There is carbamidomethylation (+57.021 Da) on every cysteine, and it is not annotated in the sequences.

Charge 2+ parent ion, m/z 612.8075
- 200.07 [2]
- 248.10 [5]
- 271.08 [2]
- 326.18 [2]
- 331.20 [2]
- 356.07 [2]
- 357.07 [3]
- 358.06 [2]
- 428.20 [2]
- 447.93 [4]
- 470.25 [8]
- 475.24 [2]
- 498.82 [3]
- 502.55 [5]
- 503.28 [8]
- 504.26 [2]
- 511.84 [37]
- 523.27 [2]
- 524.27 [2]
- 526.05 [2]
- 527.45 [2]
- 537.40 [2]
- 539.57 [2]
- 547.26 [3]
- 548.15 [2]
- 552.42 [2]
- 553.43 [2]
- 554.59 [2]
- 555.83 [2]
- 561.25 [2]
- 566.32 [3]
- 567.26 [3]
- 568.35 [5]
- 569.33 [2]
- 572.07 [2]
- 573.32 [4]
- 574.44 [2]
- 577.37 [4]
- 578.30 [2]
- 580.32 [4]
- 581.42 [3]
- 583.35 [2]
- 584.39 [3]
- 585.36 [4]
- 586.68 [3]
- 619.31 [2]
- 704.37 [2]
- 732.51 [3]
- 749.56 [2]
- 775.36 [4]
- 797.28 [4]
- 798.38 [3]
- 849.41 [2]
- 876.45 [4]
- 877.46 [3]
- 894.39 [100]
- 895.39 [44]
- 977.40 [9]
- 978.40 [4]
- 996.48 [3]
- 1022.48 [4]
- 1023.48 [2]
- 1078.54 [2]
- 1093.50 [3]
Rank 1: MAKPWSFETK, 99%
Calculated mass: 1223.6009 Da
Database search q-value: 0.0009
Protein: Phosphotransferase (TCDM_04644, V5BQ43)
Taxon: Trypanosoma cruzi
Measured neutral mass: 1223.600 Da
Order not shown by the fragments: W5-S6, F7-E8, T9-K10
Peak identities:
y2+ 248.10
b3+ 331.20
b4+ 428.20
y8++ 511.84
y4+ 524.27
y9++ 547.26
y6+ 797.28
y7-H2O+ 876.45
y7+ 894.39
y7+ 13C 895.39
b8+ 977.40
b8+ 13C 978.40
y8+ 1022.48
y8+ 13C 1023.48
y9+ 1093.50

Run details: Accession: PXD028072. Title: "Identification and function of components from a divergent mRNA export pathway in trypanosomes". The analysed material came from Trypanosoma cruzi Dm28c. Recorded for this sample: strain: Dm28c; genotype: wild type. The proteins had been digested by trypsin. Measurements were performed with LTQ Orbitrap XL ETD as the instrument. Fragments were measured at unit resolution, so match them within 0.5 m/z.